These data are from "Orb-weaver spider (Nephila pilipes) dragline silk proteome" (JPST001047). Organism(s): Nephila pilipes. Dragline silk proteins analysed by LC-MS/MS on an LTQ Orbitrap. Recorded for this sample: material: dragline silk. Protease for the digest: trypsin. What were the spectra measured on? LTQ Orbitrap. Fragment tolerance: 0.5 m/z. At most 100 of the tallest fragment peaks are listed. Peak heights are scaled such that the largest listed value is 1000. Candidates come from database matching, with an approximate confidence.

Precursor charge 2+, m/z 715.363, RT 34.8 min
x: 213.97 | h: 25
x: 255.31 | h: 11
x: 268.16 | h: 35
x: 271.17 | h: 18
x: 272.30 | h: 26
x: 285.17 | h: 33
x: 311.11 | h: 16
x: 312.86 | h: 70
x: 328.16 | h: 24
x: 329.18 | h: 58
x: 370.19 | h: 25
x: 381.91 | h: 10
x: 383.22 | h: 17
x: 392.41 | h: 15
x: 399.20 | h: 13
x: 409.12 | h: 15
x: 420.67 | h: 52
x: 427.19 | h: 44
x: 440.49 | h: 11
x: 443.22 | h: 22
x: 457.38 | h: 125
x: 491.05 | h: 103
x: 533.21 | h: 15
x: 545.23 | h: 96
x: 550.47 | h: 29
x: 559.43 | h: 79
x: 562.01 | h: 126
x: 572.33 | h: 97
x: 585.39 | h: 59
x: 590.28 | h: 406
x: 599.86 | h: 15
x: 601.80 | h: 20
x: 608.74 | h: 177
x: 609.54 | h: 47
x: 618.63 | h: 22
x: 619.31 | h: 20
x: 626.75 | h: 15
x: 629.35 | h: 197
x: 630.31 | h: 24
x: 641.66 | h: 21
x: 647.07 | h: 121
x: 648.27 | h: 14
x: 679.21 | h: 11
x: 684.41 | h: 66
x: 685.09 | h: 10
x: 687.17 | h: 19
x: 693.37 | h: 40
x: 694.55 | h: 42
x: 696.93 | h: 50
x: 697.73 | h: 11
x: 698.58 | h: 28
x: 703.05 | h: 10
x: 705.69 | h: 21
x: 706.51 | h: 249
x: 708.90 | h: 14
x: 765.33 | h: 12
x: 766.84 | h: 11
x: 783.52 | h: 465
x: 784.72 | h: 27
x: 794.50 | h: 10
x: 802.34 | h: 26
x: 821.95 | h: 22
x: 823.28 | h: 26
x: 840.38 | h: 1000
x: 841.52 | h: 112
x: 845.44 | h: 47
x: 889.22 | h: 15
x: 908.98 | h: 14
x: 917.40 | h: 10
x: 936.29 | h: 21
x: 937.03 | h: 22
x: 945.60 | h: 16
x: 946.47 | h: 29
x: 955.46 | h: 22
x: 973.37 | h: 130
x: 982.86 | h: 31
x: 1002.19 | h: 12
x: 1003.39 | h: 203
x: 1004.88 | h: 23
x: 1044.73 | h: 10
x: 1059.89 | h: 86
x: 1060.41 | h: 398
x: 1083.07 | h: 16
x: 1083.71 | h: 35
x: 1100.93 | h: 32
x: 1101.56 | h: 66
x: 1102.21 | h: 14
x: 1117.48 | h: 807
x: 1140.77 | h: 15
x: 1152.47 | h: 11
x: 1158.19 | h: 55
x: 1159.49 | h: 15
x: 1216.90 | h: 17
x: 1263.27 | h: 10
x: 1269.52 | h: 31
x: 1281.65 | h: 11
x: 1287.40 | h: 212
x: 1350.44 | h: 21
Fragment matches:
- 272.30: y2
- 329.18: y3
- 457.38: y4
- 585.39: y5
- 783.52: y7
- 840.38: y8
- 420.67: y8++
- 1003.39: y9
- 1060.41: y10
- 1117.48: y11
- 559.43: y11++
- 608.74: y12++
- 1287.40: y13
- 213.97: b3
- 370.19: b5
- 427.19: b6
- 590.28: b7
- 647.07: b8
- 845.44: b10
- 973.37: b11
- 1101.56: b12
- 823.28: y8-NH3
- 1269.52: y13-H2O
- 572.33: b7-H2O
- 629.35: b8-H2O
- 955.46: b11-H2O
- 285.17: a4
- 619.31: a8
- 706.51: parent-H2O++
- 630.31: b8-H2O isotope
- 784.72: y7 isotope
- 841.52: y8 isotope
Top candidate: AAAVGGYGPTQQGPR 99%
Modified residues: none | Cleavages seen: 11 of 14 | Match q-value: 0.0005 | Order not fixed by the main ion series: P9-T10, P14-R15